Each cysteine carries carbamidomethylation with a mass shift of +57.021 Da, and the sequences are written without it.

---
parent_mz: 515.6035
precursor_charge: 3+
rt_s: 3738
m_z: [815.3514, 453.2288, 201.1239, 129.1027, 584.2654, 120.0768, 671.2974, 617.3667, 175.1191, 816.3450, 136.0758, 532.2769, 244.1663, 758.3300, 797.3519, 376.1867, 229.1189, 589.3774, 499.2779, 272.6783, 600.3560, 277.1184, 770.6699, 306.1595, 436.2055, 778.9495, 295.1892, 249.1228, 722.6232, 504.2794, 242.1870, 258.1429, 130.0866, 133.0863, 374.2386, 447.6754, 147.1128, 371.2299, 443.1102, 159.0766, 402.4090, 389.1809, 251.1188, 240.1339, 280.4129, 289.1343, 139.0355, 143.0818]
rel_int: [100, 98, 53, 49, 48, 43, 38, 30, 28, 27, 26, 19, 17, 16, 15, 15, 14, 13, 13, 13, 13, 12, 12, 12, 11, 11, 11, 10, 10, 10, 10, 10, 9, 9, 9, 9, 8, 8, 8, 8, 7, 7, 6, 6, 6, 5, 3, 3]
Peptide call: IKEFVIGSSMFMR
Confidence: secure
Modifications: none | Theoretical neutral mass: 1543.7891 Da | Precursor error: -0.3 ppm | Matched intensity: 53% | Backbone bonds with an ion: 10 of 12 | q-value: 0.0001 | Protein match: Merozoite surface protein P12 (PF12, C6KSX0) | Position in protein: 97-109 | Organism: Plasmodium falciparum | Precursor neutral mass: 1543.789 Da | Order not fixed by the main ion series: I1-K2, F4-V5
Marked peaks:
* 175.1191 = y1
* 240.1339 = internal-KE-H2O
* 242.1870 = b2
* 249.1228 = internal-EF-CO
* 258.1429 = internal-KE
* 277.1184 = internal-EF
* 289.1343 = y2-NH3
* 306.1595 = y2
* 371.2299 = b3
* 376.1867 = internal-EFV
* 436.2055 = y3-NH3
* 453.2288 = y3
* 504.2794 = internal-KEFV
* 584.2654 = y4
* 617.3667 = b5
* 671.2974 = y5
* 758.3300 = y6
* 797.3519 = y7-H2O
* 815.3514 = y7

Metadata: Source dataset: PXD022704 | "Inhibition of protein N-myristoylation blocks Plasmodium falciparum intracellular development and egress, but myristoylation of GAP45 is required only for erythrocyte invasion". Organism(s): Plasmodium falciparum 3D7. The study tests how inhibiting N-myristoyltransferase with IMP-1002 during schizogony affects protein myristoylation in synchronized blood-stage Plasmodium falciparum. Parasites were metabolically labelled with the myristic acid analogue YnMyr for 11 hours (34 to 45 hours post-invasion) in the presence of IMP-1002 or DMSO. Labelled proteins were click-tagged, enriched on neutravidin and quantified label-free, with 3 biological replicates each injected 3 times. Saponin-lysed parasites; YnMyr-labelled proteins clicked to AzTB biotin, neutravidin-enriched, reduced, alkylated, on-bead trypsin digested, StageTip desalted; nanoLC C18 50 cm, Q Exactive DDA HCD, label-free quantification. Conditions of this sample: strain: 3D7; material: schizont-stage parasites (saponin-lysed infected erythrocytes); treatment: vehicle (DMSO); time: 11 hours labelling, 34 to 45 hours post-invasion; medium: RPMI 1640 with Albumax II; extract: YnMyr-labelled proteins, neutravidin enriched. Protein digestion was performed with trypsin. Tandem mass spectra were obtained on Q Exactive.